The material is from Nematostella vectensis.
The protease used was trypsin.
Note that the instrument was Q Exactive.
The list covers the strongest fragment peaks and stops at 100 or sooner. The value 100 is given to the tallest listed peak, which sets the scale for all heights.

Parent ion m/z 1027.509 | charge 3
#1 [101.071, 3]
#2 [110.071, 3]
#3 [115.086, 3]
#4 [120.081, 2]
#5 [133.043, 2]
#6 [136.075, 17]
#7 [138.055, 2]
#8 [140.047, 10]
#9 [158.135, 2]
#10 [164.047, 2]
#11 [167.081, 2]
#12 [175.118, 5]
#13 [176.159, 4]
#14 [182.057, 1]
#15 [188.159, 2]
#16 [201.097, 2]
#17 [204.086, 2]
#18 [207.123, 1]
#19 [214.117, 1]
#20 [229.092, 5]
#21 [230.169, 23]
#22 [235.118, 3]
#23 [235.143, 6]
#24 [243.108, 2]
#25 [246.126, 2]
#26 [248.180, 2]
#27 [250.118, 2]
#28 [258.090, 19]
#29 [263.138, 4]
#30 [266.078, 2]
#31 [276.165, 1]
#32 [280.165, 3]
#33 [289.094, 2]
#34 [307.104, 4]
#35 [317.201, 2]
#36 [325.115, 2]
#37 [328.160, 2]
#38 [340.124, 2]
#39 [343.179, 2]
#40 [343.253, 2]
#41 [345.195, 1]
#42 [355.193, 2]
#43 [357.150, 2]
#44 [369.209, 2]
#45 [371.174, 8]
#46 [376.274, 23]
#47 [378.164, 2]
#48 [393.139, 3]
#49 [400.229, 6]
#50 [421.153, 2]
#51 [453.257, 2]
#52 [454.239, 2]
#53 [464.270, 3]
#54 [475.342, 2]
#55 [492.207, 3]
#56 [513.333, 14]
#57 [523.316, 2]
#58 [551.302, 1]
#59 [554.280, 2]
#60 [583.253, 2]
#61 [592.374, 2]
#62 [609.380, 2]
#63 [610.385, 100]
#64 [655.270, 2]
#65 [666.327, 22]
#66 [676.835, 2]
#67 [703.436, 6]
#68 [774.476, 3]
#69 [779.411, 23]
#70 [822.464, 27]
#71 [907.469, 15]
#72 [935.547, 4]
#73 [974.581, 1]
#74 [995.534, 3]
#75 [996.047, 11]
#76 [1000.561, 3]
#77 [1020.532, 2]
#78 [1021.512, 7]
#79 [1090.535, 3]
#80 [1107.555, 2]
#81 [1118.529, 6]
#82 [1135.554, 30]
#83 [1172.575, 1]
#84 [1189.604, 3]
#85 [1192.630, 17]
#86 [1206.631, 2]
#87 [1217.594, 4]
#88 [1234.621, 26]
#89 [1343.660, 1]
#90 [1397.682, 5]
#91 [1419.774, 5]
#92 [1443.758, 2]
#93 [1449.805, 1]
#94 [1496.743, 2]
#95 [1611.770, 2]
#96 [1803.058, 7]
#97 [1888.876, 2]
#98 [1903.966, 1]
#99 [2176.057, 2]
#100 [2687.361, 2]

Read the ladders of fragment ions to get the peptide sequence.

The precursor's neutral mass is 3079.505 Da, given m/z 1027.509 and charge 3+.

y ladder from the C-terminus, baseline water + proton = 19.018:
y1 376.274: +357.256 = K(+229.16)
y2 513.333: +137.059 = H
y3 610.385: +97.052 = P
y5 822.464: +212.079 = possibly D + P (order not shown)
y6 935.547: +113.083 = L/I
y8 1192.630: +257.083 = possibly C(+57.02) + P, or E + Q (order not shown)
Going from the last y ion to the whole peptide (MH+): 1887.88 = a stretch of undetermined residues

The b ions, taken from the N-terminus, build up from a proton (1.007):
b1 317.201: +316.194 = S with the terminal +229.16
b2 464.270: +147.069 = F
b3 551.302: +87.032 = S
b4 666.327: +115.025 = D
b5 779.411: +113.084 = L/I
b6 907.469: +128.058 = Q
b7 1021.512: +114.043 = N
b8 1135.554: +114.042 = N
b9 1234.621: +99.067 = V
b10 1397.682: +163.061 = Y
b11 1496.743: +99.061 = V
b12 1611.770: +115.027 = D
b14 1888.876: +277.106 = possibly N + Y (order not shown)

Combined: [TMT6plex]-SFSDLQNNVYVD{277.106}{257.083}L{212.079}PHK[TMT6plex]. These steps give only the mass of each gap. L is written for L/I.

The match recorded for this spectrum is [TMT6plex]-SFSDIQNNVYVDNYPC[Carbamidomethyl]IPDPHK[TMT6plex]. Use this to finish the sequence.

277.106 = NY (calculated 277.106)
257.083 = PC[Carbamidomethyl] (calculated 257.083)
212.079 = PD (calculated 212.080)
Total: 3079.512 Da calculated, 3079.505 Da from the precursor.

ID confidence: 0.99
Peak identities: 610.385: y3, 1135.554: b8, 822.464: y5, 1234.621: b9, 376.274: y1, 230.169: intact tag, 779.411: b5, 666.327: b4, 258.090: internal PC[Carbamidomethyl], 1192.630: y8, 136.075: imm. Y, 907.469: b6, 513.333: y2, 371.174: internal PC[Carbamidomethyl]I, 1021.512: b7, 1118.529: b8-NH3, 235.143: internal VY-CO, 229.092: internal NN, 1397.682: b10, 263.138: internal VY, 935.547: y6, 1217.594: b9-NH3, 110.071: imm. H, 235.118: internal PH, 492.207: internal YVDN, 393.139: internal DNY, 101.071: imm. Q, 464.270: b2, 1107.555: a8, 328.160: internal NNV, 317.201: b1, 1206.631: a9, 1888.876: b14, 592.374: y3-H2O, 243.108: internal QN, 1611.770: b12, 201.097: internal NN-CO, 133.043: imm. C(cam), 378.164: internal YVD, 120.081: imm. F, 357.150: internal QNN, 1496.743: b11, 583.253: internal PC[Carbamidomethyl]IPD, 421.153: internal YPC[Carbamidomethyl], 214.117: internal NV, 207.123: internal PH-CO, 551.302: b3